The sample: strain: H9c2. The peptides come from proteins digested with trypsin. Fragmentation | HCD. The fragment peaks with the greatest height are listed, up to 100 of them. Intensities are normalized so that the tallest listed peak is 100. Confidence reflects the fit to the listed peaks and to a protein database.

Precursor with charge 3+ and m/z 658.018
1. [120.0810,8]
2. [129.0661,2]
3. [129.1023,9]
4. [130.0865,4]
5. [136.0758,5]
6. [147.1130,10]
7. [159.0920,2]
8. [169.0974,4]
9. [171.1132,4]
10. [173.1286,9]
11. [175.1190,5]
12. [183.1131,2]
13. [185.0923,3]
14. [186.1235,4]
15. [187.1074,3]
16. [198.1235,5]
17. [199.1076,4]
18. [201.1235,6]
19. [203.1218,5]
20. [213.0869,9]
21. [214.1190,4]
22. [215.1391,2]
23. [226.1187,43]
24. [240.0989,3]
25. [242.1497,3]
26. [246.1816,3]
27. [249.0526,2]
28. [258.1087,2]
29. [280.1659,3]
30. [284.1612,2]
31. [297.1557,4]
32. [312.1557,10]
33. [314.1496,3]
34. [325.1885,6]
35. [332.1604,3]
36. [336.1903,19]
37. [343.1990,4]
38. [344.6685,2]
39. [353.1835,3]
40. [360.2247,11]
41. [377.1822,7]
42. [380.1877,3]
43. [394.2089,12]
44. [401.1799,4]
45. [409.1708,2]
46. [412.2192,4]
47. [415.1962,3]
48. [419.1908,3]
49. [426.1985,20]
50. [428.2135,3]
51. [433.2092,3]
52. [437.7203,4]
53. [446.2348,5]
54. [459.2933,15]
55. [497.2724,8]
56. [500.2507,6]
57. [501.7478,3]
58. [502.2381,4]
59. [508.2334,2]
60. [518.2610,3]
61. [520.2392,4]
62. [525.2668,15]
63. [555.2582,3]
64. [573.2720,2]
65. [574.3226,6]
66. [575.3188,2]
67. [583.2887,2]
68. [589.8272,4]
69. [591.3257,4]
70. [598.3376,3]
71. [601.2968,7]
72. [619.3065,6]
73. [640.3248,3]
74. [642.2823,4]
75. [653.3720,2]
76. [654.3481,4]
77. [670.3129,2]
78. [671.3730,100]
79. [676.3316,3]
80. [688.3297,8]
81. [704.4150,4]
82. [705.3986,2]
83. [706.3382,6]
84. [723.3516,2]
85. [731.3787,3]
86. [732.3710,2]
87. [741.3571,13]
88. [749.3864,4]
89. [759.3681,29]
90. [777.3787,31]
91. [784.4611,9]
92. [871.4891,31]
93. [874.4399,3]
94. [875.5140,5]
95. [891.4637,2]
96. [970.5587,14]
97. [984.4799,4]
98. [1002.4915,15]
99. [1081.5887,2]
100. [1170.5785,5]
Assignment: TPSFSVSAPQVSIPDVNVK
P(correct): 0.99
Close rivals: none in contention
Mods: none
Elemental formula: C88H142N22O29
Matched intensity: 77%
Stretches of unproven order: T1-P2, S3-F4
Labelled peaks: 147.1130 -> y1, 246.1816 -> y2, 360.2247 -> y3, 459.2933 -> y4, 574.3226 -> y5, 671.3730 -> y6, 336.1903 -> y6++, 784.4611 -> y7, 871.4891 -> y8, 970.5587 -> y9, 598.3376 -> y11++, 199.1076 -> b2, 433.2092 -> b4, 520.2392 -> b5, 619.3065 -> b6, 706.3382 -> b7, 777.3787 -> b8, 874.4399 -> b9, 1002.4915 -> b10, 129.1023 -> y1-H2O, 130.0865 -> y1-NH3, 343.1990 -> y3-NH3, 654.3481 -> y6-NH3, 1081.5887 -> y10-NH3, 589.8272 -> y11-NH3++, 415.1962 -> b4-H2O, 601.2968 -> b6-H2O, 688.3297 -> b7-H2O, 759.3681 -> b8-H2O, 984.4799 -> b10-H2O, 1170.5785 -> b12-H2O, 171.1132 -> a2, 749.3864 -> a8, 169.0974 -> int. AP, 173.1286 -> int. SI-CO, 183.1131 -> int. SI-H2O, 185.0923 -> int. PS, 186.1235 -> int. VN-CO, 187.1074 -> int. SV, 198.1235 -> int. PQ-CO, 201.1235 -> int. SI, 213.0869 -> int. PD, 214.1190 -> int. VN, 226.1187 -> int. PQ, 297.1557 -> int. APQ, 312.1557 -> int. PDV, 314.1496 -> int. PSF-H2O, 325.1885 -> int. PQV, 332.1604 -> int. PSF, 412.2192 -> int. PQVS, 419.1908 -> int. PSFS, 426.1985 -> int. PDVN, 428.2135 -> int. DVNV, 518.2610 -> int. PSFSV, 525.2668 -> int. PDVNV, 120.0810 -> F immonium